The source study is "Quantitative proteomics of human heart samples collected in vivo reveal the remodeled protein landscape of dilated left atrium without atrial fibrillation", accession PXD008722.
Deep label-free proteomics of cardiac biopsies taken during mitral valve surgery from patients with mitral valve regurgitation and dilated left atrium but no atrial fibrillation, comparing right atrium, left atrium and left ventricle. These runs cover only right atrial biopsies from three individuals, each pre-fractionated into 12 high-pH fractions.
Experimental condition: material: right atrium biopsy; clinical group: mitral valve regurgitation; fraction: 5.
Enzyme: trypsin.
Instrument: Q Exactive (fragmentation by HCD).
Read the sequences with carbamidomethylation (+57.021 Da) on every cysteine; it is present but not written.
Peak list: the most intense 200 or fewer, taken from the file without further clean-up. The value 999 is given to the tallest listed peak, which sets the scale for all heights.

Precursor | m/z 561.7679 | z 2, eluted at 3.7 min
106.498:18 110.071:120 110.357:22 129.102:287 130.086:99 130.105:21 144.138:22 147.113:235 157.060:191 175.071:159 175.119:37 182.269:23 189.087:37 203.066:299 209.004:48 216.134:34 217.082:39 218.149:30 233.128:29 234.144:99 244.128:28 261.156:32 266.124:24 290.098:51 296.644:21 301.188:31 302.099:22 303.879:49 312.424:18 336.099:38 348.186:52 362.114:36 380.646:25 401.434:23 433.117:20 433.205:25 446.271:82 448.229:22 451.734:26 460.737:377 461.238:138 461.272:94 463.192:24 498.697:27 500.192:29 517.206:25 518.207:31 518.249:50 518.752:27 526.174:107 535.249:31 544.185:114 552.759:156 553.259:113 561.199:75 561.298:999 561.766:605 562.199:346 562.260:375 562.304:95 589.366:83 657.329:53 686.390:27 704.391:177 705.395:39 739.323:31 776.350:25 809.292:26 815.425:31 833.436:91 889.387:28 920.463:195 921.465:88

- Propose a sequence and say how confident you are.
  SN[+0.9840]SEDKLNSK (prob. 99%)

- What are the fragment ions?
  * 129.102 = y1-H2O
* 130.086 = y1-NH3
* 130.105 = y1-H2O+i
* 147.113 = y1
* 175.071 = a2
* 189.087 = internal SE-CO
* 203.066 = b2
* 216.134 = y2-H2O
* 217.082 = internal SE
* 234.144 = y2
* 244.128 = internal DK
* 290.098 = b3
* 348.186 = y3
* 451.734 = y8-H2O^2
* 460.737 = y8^2
* 461.238 = y8^2+i
* 461.272 = y4
* 518.249 = y9^2
* 518.752 = y9^2+i
* 552.759 = precursor-H2O^2
* 553.259 = precursor-H2O^2+i
* 561.766 = precursor^2
* 589.366 = y5
* 704.391 = y6
* 705.395 = y6+i
* 815.425 = y7-H2O
* 833.436 = y7
* 889.387 = b8
* 920.463 = y8
* 921.465 = y8+i

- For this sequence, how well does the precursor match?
  +1.1 ppm, based on a calculated m/z of 561.7673.

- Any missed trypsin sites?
  missed=1; after K6.